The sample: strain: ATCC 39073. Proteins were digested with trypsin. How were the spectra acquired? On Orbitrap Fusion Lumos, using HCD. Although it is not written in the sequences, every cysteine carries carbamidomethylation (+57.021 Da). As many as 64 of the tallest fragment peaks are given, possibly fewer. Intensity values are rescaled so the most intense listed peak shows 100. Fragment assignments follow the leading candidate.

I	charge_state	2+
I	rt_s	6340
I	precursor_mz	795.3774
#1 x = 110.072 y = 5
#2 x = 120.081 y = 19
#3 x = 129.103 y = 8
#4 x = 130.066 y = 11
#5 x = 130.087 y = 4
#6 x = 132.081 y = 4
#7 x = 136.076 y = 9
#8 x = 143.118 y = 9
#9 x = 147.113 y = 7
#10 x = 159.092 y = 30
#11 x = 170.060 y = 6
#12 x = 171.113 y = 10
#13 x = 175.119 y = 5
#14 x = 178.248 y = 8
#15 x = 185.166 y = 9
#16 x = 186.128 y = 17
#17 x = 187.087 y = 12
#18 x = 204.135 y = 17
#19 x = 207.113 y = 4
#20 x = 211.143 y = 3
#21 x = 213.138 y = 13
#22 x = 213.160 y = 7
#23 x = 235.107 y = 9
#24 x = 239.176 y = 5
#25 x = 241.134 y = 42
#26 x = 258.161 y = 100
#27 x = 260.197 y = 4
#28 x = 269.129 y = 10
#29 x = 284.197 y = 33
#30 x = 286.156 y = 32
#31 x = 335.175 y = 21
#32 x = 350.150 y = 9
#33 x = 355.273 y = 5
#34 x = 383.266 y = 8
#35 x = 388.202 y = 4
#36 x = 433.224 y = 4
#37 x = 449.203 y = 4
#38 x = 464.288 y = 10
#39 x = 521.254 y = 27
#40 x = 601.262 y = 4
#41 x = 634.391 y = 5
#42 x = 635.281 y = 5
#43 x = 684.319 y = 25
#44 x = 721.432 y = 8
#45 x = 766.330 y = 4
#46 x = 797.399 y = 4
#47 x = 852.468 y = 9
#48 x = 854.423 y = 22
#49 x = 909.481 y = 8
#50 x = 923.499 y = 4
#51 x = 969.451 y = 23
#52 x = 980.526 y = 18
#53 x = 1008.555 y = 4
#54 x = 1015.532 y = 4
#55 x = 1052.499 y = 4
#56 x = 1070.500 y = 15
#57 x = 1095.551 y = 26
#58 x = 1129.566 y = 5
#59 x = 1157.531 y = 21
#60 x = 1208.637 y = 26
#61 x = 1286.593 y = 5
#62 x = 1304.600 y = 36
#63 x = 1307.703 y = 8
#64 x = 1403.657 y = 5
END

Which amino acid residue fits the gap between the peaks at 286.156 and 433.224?
A difference of 147.068 is observed; it matches phenylalanine (F), residue mass 147.068.

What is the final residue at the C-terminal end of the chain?
Residue: lysine (K).

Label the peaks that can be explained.
147.11 y1, 204.14 y2, 335.18 y3, 521.25 y4, 684.32 y5, 797.40 y6, 854.42 y7, 969.45 y8, 1070.50 y9, 1157.53 y10, 1304.60 y11, 1403.66 y12, 286.16 b2, 433.22 b3, 129.10 y1-H2O, 130.09 y1-NH3, 1286.59 y11-H2O, 258.16 a2, 143.12 GI-CO internal, 171.11 GI internal, 207.11 FS-CO internal, 235.11 FS internal, 350.15 YW internal, 449.20 N[Deamidated]GIY internal, 120.08 immonium F, 136.08 immonium Y, 159.09 immonium W

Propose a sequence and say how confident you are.
WVFSTN[Deamidated]GIYWMGK
Reliability: confident, 99%

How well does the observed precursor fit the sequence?
The deviation from the calculated m/z of 795.3765 is +1.1 ppm.